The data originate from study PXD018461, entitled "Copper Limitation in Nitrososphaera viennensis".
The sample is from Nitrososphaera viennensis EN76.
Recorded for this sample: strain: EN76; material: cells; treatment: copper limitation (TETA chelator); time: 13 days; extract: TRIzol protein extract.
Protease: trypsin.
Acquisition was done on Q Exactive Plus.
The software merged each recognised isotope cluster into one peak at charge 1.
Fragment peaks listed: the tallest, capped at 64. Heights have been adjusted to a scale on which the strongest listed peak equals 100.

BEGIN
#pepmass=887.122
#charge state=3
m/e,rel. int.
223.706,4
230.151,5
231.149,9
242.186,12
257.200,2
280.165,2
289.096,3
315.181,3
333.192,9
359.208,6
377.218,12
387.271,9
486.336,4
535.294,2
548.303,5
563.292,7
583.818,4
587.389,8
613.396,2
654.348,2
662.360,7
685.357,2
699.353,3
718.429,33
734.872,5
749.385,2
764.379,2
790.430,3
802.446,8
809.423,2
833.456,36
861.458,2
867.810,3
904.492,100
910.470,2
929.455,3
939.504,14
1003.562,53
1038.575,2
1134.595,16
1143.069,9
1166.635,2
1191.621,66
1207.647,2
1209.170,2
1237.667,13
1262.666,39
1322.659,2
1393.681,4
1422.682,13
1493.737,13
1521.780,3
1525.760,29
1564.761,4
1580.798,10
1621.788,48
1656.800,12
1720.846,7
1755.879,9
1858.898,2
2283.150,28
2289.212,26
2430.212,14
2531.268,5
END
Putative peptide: KTFPVTQHVGAAC(+57.02)AGMVADMTVLVR (very strong)
PTMs: carbamidomethylation on C13; Chemical formula: C115H191N33O33S3; Calculated monoisotopic mass: 2658.3444 Da; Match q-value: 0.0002; Observed mass: 2658.344 Da
Fragment annotation: b2 = 230.151; int C(+57.02)AG = 289.096; b3-H2O = 359.208; b3 = 377.218; y3 = 387.271; y4 = 486.336; b10²⁺ = 548.303; int PVTQH = 563.292; b11²⁺ = 583.818; y5 = 587.389; int PVTQHV = 662.360; b13²⁺ = 699.353; y6 = 718.429; b14²⁺ = 734.872; b7 = 802.446; y7 = 833.456; y8 = 904.492; y18²⁺ = 929.455; b8 = 939.504; y9 = 1003.562; b9 = 1038.575; y10 = 1134.595; b11 = 1166.635; y11 = 1191.621; b12 = 1237.667; y12 = 1262.666; y13 = 1422.682; y14 = 1493.737; b15 = 1525.760; y15 = 1564.761; y16 = 1621.788; b16 = 1656.800; y17 = 1720.846; b17 = 1755.879; y22 = 2283.150; y23 = 2430.212; y24 = 2531.268